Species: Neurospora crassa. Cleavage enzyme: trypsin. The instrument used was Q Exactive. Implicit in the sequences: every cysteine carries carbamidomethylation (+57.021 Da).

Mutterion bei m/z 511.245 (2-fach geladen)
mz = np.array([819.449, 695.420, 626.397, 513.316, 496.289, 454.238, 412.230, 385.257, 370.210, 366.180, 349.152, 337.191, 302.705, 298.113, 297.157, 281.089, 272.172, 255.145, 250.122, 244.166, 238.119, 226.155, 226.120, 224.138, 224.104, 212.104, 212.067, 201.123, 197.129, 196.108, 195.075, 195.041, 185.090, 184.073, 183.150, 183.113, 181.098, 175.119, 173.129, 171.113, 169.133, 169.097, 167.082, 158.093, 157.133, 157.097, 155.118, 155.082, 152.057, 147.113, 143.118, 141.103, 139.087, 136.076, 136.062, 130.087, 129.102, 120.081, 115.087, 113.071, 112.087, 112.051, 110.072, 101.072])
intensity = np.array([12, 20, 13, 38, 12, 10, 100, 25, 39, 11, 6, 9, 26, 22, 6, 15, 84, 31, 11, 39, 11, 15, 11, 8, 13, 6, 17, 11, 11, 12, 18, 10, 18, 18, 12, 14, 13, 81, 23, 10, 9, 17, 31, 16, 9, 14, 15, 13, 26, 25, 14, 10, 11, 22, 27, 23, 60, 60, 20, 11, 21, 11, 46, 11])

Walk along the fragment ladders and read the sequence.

The precursor at m/z 511.245, charge 2+, has a neutral mass of 1020.475 Da.

The y series goes from the C-terminus, and its starting value is water plus a proton (19.018):
y1 175.119: +156.101 = R
y2 272.172: +97.053 = P
y3 385.257: +113.085 = L/I
y4 513.316: +128.059 = Q
y5 626.397: +113.081 = L/I
Step from the final y ion to the whole peptide (MH+): 395.09 = a gap that this step does not resolve

So far the sequence reads <395.09>LQLPR, with masses in place of the unread parts. L is written for L/I.

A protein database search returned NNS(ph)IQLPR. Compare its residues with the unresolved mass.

NNS(ph) weighs 395.084, for the gap of 395.09.
Whole peptide: calculated 1020.475 Da, measured 1020.475.

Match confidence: firm, 99%
Peak labels: 101.072 = immonium Q | 112.087 = immonium R-NH3 | 158.093 = y1-NH3 | 175.119 = y1 | 212.067 = b2-NH3 | 255.145 = y2-NH3 | 272.172 = y2 | 298.113 = b3-H3PO4 | 385.257 = y3 | 496.289 = y4-NH3 | 513.316 = y4 | 626.397 = y5 | 695.420 = y6-H3PO4